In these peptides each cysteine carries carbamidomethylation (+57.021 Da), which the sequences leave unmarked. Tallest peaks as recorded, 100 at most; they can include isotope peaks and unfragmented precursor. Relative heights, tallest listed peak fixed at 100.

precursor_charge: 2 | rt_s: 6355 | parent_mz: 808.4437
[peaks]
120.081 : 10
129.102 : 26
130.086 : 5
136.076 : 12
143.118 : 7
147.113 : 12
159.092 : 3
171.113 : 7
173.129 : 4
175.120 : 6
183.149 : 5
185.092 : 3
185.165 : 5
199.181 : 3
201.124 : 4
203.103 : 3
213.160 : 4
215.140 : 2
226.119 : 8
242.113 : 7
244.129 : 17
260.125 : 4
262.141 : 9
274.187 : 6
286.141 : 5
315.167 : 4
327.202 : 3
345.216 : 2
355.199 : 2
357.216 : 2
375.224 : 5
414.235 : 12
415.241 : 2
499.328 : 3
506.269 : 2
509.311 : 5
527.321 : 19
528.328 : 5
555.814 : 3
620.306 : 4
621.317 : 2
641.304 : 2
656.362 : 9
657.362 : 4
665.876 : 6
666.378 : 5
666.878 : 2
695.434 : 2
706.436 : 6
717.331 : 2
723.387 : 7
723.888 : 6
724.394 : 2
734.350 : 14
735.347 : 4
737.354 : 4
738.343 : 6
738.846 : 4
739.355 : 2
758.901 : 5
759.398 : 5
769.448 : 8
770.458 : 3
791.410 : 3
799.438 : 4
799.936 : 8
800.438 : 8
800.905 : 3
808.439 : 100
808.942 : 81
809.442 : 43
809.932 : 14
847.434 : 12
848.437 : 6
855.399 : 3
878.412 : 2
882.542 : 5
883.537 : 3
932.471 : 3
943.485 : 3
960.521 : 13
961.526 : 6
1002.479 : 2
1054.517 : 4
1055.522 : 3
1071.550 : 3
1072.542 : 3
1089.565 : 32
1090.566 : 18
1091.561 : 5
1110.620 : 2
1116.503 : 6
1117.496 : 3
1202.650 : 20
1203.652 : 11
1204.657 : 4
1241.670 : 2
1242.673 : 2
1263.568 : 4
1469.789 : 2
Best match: VADKIQ(+0.98)LINNMLDK
Estimated confidence: high, 99%
Other possibilities: none in contention
Modified residues: deamidation on Q6 | Molecular formula: C70H122N18O23S | Calculated mass: 1614.8651 Da | Precursor error: +4.8 ppm | Explained intensity: 78% | Protein's organism: Homo sapiens | Neutral mass: 1614.873 Da | Order not fixed by the main ion series: none
Ions assigned:
129.102,y1-18
130.086,y1-17
143.118,a2
147.113,y1
171.113,b2
244.129,y2-18
262.141,y2
286.141,b3
315.167,internal ADK
357.216,y3-18
375.224,y3
414.235,b4
415.241,b4 M+1
499.328,a5
506.269,y4
509.311,b5-18
527.321,b5
528.328,b5 M+1
555.814,b10(2+)
620.306,y5
656.362,b6
657.362,b6 M+1
665.876,y11(2+)
666.378,y11(2+) M+1
666.878,y11(2+) M+2
717.331,y6-17
723.387,y12(2+)
723.888,y12(2+) M+1
724.394,y12(2+) M+2
734.350,y6
735.347,y6 M+1
758.901,y13(2+)
759.398,y13(2+) M+1
769.448,b7
770.458,b7 M+1
799.438,p-18(2+)
799.936,p-17(2+)
800.438,p-17(2+) M+1
808.439,p(2+)
808.942,p(2+) M+1
809.442,p(2+) M+2
847.434,y7
848.437,y7 M+1
882.542,b8
883.537,b8 M+1
943.485,y8-17
960.521,y8
961.526,y8 M+1
1071.550,y9-18
1089.565,y9
1090.566,y9 M+1
1091.561,y9 M+2
1110.620,b10
1202.650,y10
1203.652,y10 M+1
1204.657,y10 M+2
1241.670,b11
1242.673,b11 M+1
1469.789,b13

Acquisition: Taxon: Homo sapiens. Sample conditions: material: glioblastoma cell line cells. The experiment used HCD for fragmentation.